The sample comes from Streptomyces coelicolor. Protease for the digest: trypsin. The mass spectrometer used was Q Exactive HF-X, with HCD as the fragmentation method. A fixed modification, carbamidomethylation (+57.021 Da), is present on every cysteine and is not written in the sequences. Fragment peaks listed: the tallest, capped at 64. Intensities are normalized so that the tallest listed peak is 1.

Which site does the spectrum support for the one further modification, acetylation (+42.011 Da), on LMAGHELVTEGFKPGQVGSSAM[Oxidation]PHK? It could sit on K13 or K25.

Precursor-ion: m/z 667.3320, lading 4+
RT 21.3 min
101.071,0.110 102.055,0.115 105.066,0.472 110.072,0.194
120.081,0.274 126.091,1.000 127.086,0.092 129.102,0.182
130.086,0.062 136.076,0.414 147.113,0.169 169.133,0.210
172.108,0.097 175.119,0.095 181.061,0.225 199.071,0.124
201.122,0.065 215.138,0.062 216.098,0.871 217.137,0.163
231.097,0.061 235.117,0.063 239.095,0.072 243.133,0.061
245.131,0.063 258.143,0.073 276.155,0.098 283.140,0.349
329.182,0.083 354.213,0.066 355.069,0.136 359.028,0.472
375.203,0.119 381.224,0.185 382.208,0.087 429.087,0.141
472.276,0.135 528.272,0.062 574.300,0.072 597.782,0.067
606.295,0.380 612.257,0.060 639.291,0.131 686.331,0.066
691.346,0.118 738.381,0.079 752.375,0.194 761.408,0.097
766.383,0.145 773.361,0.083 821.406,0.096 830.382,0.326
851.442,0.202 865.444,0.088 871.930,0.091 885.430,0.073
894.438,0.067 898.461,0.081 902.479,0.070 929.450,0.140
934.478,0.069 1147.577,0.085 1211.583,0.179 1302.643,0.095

K13 is the modified position, so the peptide reads LMAGHELVTEGFK[Acetyl]PGQVGSSAM[Oxidation]PHK. K13 accounts for y3 at 381.224, y12(2+) at 606.295 and y8 at 830.382, which K25 cannot do.

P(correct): 99%
Assigned peaks: K(ac)-NH3 immonium (126.091) | y12(2+) (606.295) | internal-PGQ (283.140) | y8 (830.382) | F immonium (120.081) | b8 (851.442) | H immonium (110.072) | b7 (752.375) | y3 (381.224) | y1-H2O (129.102) | y12 (1211.583) | y1 (147.113) | a2 (217.137) | y8-CH4SO (766.383) | y9 (929.450) | b6 (639.291) | internal-GFK[Acetyl] (375.203) | y13(2+) (691.346) | E immonium (102.055) | Q immonium (101.071) | internal-PGQV (382.208) | y12-CH4SO (1147.577) | y7 (773.361) | y12-CH4SO(2+) (574.300) | b9-H2O (934.478) | y12-NH3(2+) (597.782) | y6 (686.331) | b2 (245.131) | y1-NH3 (130.086)